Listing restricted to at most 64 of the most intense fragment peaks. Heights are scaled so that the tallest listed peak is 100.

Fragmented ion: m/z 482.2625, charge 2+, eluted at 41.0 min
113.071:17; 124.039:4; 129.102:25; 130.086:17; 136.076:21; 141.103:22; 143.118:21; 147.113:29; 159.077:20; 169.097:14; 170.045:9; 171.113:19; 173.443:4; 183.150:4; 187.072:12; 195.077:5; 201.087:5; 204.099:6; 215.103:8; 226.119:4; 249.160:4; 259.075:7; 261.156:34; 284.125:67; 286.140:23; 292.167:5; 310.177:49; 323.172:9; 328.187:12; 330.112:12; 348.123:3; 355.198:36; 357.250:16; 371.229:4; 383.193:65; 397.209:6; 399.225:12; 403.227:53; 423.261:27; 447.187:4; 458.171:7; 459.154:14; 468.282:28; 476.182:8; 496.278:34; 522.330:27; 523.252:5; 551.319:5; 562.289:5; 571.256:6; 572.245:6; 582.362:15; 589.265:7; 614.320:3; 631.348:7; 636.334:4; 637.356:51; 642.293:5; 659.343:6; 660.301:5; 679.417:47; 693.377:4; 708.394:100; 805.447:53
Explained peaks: y(1) +K = 147.113 | y(2) +Y = 310.177 | y(3) +L = 423.261 | y(4) +V = 522.330 | y(5) +D = 637.356 | y(6) +A = 708.394 | y(7) +P = 805.447 | y(7)²⁺ = 403.227 | b(2) +GT = 159.077 | y(1)-H2O = 129.102 | y(1)-NH3 = 130.086 | y(2)-H2O = 292.167 | b(6)-H2O = 523.252 | b(7)-H2O = 636.334 | int PAD = 284.125 | int ADV = 286.140 | int DVL = 328.187 | int PADV = 383.193 | int ADVL = 399.225 | int PADVL = 496.278 | int PADVLY = 659.343 | immonium Y = 136.076
Peptide call: GTPADVLYK
Confidence: high, 99%
Chemical formula: C44H70N10O14 | Calculated mass: 962.5073 Da | Mass error: +3.3 ppm | Share of listed intensity explained: 60% | Bond coverage: 7 of 8 | Precursor neutral mass: 962.510 Da | Residues whose order the peaks leave open: G1-T2

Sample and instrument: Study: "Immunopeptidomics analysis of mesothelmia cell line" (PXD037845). Sampled organism(s): Homo sapiens. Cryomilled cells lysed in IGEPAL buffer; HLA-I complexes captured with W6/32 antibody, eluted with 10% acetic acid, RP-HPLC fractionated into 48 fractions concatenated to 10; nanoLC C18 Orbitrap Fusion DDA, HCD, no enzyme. No digest: the peptides were measured without adding a protease. Mass spectrometer: Orbitrap Fusion.